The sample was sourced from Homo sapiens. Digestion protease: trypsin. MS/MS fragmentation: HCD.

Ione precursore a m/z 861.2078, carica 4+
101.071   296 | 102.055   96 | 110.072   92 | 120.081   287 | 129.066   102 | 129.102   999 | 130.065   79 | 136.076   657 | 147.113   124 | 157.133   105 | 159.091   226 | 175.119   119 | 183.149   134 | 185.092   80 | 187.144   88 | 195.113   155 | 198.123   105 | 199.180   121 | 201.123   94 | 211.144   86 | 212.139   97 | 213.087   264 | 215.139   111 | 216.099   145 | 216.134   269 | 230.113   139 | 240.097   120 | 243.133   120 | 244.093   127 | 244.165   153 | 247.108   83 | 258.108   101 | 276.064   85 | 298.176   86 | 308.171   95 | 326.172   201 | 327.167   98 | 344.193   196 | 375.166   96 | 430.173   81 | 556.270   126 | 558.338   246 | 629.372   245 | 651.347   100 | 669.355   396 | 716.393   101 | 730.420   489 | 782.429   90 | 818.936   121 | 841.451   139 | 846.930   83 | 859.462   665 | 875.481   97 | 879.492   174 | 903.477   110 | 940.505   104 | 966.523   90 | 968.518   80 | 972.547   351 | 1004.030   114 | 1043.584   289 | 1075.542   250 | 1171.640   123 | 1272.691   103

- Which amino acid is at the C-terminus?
  Lysine, K.

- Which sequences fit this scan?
  - KSQPDLPISKIDQWLEQYTQAIETAGRTPK: 0.99

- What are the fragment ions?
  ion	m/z
Q immonium	101.07
E immonium	102.06
internal-AG	129.07
y1-H2O	129.10
Y immonium	136.08
y1	147.11
W immonium	159.09
internal-LP-CO	183.15
internal-PD-CO	185.09
b2-H2O	198.12
internal-IS	201.12
internal-LP	211.14
internal-PD	213.09
internal-LE-CO	215.14
internal-SQ	216.10
b2	216.13
internal-TQ	230.11
internal-EQ-H2O	240.10
internal-LE	243.13
internal-DQ	244.09
y2	244.17
internal-EQ	258.11
internal-PIS	298.18
b6-H2O²⁺	326.17
b3-NH3	327.17
b3	344.19
internal-DQW	430.17
b5	556.27
y5	558.34
y6	629.37
b6-H2O	651.35
b6	669.36
y7	730.42
b14²⁺	818.94
y8-H2O	841.45
y15²⁺	846.93
y8	859.46
b15²⁺	875.48
b8	879.49
y16²⁺	903.48
b9	966.52
y9	972.55
b17²⁺	1004.03
y10	1043.58
y11	1171.64
y12	1272.69